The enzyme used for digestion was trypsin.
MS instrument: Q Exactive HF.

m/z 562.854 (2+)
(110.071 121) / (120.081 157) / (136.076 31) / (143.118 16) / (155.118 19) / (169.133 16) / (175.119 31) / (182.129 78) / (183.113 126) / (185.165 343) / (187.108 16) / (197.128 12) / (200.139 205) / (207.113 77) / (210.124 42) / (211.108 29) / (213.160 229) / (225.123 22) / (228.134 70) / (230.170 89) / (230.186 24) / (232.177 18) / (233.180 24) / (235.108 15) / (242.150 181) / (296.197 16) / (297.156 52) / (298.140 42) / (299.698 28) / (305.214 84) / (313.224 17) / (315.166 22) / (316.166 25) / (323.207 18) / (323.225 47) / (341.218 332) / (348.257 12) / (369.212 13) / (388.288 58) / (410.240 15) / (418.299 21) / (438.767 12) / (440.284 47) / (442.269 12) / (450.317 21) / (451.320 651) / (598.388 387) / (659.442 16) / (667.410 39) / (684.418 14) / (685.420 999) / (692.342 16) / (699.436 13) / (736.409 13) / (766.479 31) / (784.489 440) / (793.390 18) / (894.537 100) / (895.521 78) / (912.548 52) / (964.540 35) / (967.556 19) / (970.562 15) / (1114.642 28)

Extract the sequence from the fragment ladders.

Converting the precursor at m/z 562.854 (2+) to neutral mass gives 1123.693 Da.

From the C-terminus, the y series, with water plus one proton (19.018) as its origin:
y1 451.320: +432.302 = K(+304.21)
y2 598.388: +147.068 = F
y3 685.420: +87.032 = S
y4 784.489: +99.069 = V
y5 912.548: +128.059 = Q
Mass difference, last y ion to MH+: 212.15 = possibly L/I + V (order not shown)

b ions: N-terminus first, starting mass one proton (1.007):
b2 213.160: +212.153 = possibly L/I + V (order not shown)
b3 341.218: +128.058 = Q
b4 440.284: +99.066 = V
Between the last b ion and the whole peptide (MH+ - H2O): 666.41 = an unassigned stretch

Sequence with mass gaps: [212.153 Da]QVSFK(+304.21).

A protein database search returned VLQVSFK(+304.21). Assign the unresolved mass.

212.153 Da is VL, whose residues add up to 212.152.
Whole peptide: calculated 1123.693 Da, measured 1123.693.

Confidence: 99%
Marked peaks: y1 = 451.32, y2 = 598.39, y3 = 685.42, y4 = 784.49, y5 = 912.55, b2 = 213.16, b3 = 341.22, b4 = 440.28, y3-H2O = 667.41, y4-H2O = 766.48, y5-H2O = 894.54, y5-NH3 = 895.52, b3-H2O = 323.21, a2 = 185.17, a3 = 313.22, internal VS = 187.11, internal QV-CO = 200.14, internal SF-CO = 207.11, internal QV = 228.13, internal SF = 235.11, internal LQ = 242.15, internal QVS-H2O = 297.16, internal QVS = 315.17, imm F = 120.08, whole tag = 305.21